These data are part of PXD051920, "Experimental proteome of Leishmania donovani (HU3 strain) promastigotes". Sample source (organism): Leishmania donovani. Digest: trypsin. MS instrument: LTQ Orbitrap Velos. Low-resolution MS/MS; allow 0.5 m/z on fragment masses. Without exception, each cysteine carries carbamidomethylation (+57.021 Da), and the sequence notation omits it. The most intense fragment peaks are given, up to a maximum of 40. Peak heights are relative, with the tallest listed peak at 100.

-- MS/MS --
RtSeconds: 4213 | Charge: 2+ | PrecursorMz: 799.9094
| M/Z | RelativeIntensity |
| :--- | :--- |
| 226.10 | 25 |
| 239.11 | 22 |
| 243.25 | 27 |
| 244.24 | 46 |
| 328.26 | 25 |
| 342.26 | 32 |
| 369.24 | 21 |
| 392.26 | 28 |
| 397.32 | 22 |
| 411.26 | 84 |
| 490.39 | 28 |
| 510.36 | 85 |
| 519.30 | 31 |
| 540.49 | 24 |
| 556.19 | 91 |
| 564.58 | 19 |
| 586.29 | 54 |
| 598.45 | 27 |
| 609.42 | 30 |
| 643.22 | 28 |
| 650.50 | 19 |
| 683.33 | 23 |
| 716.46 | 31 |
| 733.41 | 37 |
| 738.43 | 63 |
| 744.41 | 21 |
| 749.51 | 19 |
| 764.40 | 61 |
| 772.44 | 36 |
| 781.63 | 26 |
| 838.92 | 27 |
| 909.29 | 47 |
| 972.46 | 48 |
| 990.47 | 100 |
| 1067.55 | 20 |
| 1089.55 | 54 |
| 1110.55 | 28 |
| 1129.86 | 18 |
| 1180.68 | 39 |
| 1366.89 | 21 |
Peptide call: VPAELVQ[+0.9840]QNEANASK
Certainty: 90%
Not ruled out: VPAELVQQ[+0.9840]NEANASK, 10%
Modified residues: deamidation on Q7 | Intensity explained: 32% | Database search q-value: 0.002 | Protein match: Ribonucleoprotein p18, mitochondrial, putative (CGC20_30055, A0A3S7WTC4) | Location: 149-163 | Taxon: Leishmania donovani | Order not shown by the fragments: V1-E4, N9-E10, N12-K15
Identified fragments for the leading candidate:
| m/z | ion |
|---|---|
| 990.47 | y9 |
| 510.36 | b5 |
| 738.43 | b7 |
| 1089.55 | y10 |
| 1180.68 | b11 |
| 733.41 | y7 |
| 609.42 | b6 |
| 490.39 | y5 |
| 397.32 | b4 |
| 369.24 | a4 |